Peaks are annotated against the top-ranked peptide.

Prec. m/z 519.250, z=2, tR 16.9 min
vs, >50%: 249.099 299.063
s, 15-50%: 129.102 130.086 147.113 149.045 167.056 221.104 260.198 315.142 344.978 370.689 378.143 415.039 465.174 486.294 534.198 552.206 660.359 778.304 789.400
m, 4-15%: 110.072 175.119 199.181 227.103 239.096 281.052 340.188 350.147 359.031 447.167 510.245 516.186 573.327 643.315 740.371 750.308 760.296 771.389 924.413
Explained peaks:
147.113: y1
260.198: y2
486.294: y4
573.327: y5
660.359: y6
789.400: y7
249.099: b2
378.143: b3
465.174: b4
552.206: b5
778.304: b7
129.102: y1-H2O
130.086: y1-NH3
771.389: y7-H2O
447.167: b4-H2O
534.198: b5-H2O
760.296: b7-H2O
221.104: a2
350.147: a3
750.308: a7
510.245: precursor-H2O 2+
227.103: PE internal
340.188: PEI internal
110.072: immonium H
Best candidate: (pyro)-QHESSPEIK - almost certain, 99%
Mods: cyclisation to pyroglutamate on the N-terminus
Bond coverage: 6 of 8
Neutral mass: 1036.485 Da
Order taken from the database: Q1-H2, P6-E7

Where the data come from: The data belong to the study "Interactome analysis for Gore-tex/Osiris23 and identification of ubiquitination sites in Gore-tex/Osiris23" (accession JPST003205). The sample comes from Drosophila melanogaster. Sample conditions: strain: Schneider 2 (S2) cells; material: cultured cells; medium: Sf-900II serum-free medium. Digestion of the proteins employed trypsin.